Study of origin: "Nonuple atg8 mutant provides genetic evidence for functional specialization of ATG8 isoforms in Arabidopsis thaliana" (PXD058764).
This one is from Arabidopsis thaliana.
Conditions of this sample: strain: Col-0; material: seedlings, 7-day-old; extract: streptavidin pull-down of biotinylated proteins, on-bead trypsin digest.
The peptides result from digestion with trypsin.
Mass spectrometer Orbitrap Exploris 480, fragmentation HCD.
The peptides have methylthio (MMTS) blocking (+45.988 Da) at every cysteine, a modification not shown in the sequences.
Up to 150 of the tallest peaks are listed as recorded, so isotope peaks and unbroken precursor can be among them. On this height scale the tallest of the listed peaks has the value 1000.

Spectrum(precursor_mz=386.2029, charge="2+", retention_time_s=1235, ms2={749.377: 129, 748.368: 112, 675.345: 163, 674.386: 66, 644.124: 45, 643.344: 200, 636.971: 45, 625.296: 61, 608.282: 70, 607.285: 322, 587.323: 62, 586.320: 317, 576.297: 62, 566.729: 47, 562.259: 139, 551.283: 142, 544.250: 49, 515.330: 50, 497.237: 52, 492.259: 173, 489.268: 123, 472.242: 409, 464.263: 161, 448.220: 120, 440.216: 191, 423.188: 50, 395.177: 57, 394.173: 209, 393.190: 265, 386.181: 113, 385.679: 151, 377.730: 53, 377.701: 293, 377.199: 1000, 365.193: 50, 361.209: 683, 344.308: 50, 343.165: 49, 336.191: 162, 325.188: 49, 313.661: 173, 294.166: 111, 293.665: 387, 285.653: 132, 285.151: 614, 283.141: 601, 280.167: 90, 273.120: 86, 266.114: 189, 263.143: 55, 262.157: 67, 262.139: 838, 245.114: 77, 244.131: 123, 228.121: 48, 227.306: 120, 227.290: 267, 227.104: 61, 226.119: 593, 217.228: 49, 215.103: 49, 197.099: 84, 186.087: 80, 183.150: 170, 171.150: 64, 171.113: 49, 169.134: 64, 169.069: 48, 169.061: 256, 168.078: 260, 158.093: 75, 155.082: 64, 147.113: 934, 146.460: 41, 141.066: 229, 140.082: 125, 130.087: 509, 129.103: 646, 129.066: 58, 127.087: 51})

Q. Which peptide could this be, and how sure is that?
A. QGPQVDK
ID confidence: 0.99

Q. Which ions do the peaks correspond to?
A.
- 127.087: internal GP-CO
- 129.103: y1-H2O
- 130.087: y1-NH3
- 147.113: y1
- 155.082: internal GP
- 158.093: a2
- 168.078: b2-H2O
- 169.061: b2-NH3
- 186.087: b2
- 215.103: internal VD
- 226.119: internal PQ
- 244.131: y2-H2O
- 245.114: y2-NH3
- 262.139: y2
- 263.143: y2 isotope
- 266.114: b3-NH3
- 283.141: b3
- 285.151: y5-NH3²⁺
- 285.653: y5-NH3²⁺ isotope
- 293.665: y5²⁺
- 294.166: y5²⁺ isotope
- 313.661: y6-NH3²⁺
- 325.188: internal PQV
- 343.165: internal QVD
- 361.209: y3
- 377.199: p-H2O²⁺
- 377.701: p-H2O²⁺ isotope
- 393.190: b4-H2O
- 394.173: b4-NH3
- 395.177: b4-NH3 isotope
- 440.216: internal PQVD
- 472.242: y4-NH3
- 489.268: y4
- 492.259: b5-H2O
- 586.320: y5
- 587.323: y5 isotope
- 607.285: b6-H2O
- 608.282: b6-H2O isotope
- 625.296: b6
- 643.344: y6

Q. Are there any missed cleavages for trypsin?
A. No, none.

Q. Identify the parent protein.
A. Aldehyde dehydrogenase family 2 member C4 (ALDH2C4, Q56YU0), residues 341 to 347 (other genes whose proteins hold it: 1).

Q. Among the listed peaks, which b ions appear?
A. b2, b3 and b6.

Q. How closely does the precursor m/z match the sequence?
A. We calculate m/z 386.2034, so the error is -1.3 ppm.